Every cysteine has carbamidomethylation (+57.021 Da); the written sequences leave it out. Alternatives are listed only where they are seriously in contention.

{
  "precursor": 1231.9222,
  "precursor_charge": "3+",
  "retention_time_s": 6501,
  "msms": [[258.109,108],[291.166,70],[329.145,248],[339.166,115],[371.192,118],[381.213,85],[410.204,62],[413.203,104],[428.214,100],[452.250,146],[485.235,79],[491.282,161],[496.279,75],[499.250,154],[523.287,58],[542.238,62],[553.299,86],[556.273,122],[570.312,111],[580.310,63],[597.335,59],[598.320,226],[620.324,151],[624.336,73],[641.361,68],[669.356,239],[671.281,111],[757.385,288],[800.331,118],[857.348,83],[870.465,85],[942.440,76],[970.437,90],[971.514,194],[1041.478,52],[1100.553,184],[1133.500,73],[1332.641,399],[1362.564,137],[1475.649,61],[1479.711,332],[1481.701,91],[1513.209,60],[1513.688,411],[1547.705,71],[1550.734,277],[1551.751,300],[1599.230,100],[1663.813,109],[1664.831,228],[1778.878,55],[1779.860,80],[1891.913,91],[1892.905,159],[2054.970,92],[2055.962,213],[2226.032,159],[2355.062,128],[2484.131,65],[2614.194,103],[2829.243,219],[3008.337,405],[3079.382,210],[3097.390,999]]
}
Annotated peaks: 291.166 y3, 491.282 y5, 620.324 y6, 757.385 y7, 870.465 y8, 971.514 y9, 1100.553 y10, 1332.641 y12, 1479.711 y13, 1550.734 y14, 1663.813 y15, 1778.878 y16, 1892.905 y17, 2055.962 y18, 2484.131 y22, 2829.243 y25, 1513.209 y27^2+, 371.192 b4, 499.250 b5, 598.320 b6, 669.356 b7, 3008.337 y27-17, 3079.382 y28-17, 580.310 b6-18, 641.361 a7, 258.109 internal EQ, 329.145 internal AEQ, 413.203 internal PVTD, 428.214 internal AEQV
ID: GIAEQVAPVTDEEEGLYNDIAFTMETLHESLGSK
Confidence: 0.99
Formula: C160H249N39O59S | Bonds covered: 20 of 33 | Source protein: Peptidase M20 dimerisation domain-containing protein (SMACR_06937, A0A8S8ZS56) | Location: 317-350 | Protein's organism: Sordaria macrospora | Neutral mass: 3692.745 Da

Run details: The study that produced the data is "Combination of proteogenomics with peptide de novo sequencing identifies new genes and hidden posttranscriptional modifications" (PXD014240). Biological source: Sordaria macrospora. Conditions of this sample: strain: R19027 (wild type); genotype: wild type; genome: PRJNA391581; material: mycelium; time: 7 days; medium: BMM liquid medium; method: trypsin digestion, pH 8. The digestion used trypsin.